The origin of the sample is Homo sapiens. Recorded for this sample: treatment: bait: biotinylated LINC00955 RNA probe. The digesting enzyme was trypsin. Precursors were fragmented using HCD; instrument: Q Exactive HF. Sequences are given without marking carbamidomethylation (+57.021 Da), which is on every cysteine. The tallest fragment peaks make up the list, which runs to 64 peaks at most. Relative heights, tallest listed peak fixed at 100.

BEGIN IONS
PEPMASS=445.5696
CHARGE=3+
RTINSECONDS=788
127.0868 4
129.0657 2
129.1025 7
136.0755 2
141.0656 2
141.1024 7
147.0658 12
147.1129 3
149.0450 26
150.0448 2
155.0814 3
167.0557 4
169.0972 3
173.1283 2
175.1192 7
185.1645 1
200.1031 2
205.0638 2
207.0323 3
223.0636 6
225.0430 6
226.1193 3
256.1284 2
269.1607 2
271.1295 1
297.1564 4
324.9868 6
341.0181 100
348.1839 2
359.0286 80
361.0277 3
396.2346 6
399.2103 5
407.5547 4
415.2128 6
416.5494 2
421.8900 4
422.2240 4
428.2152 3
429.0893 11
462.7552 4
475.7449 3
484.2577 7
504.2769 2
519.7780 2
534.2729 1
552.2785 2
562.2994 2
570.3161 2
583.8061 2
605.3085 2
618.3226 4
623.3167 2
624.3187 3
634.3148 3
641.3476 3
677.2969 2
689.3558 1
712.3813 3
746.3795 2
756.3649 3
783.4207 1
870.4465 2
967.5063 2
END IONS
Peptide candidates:
- APGAAPSAAAK(+43.01)SHR - 90%
Modifications: carbamylation on K11
Formula: C55H91N21O18
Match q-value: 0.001
Protein: Krueppel-like factor 16 (KLF16, Q9BXK1)
Protein positions: 115-128
Matched peaks: {"175.1192": "y1", "399.2103": "y3", "570.3161": "y4", "641.3476": "y5", "712.3813": "y6", "783.4207": "y7", "870.4465": "y8", "967.5063": "y9", "484.2577": "y9++", "519.7780": "y10++", "583.8061": "y12++", "421.8900": "y13+++", "169.0972": "b2", "226.1193": "b3", "297.1564": "b4", "552.2785": "b7", "623.3167": "b8", "624.3187": "y5-NH3", "348.1839": "y6-NH3++", "475.7449": "y9-NH3++", "534.2729": "b7-H2O", "605.3085": "b8-H2O", "141.1024": "a2", "269.1607": "a4", "422.2240": "y13+++ 13C"}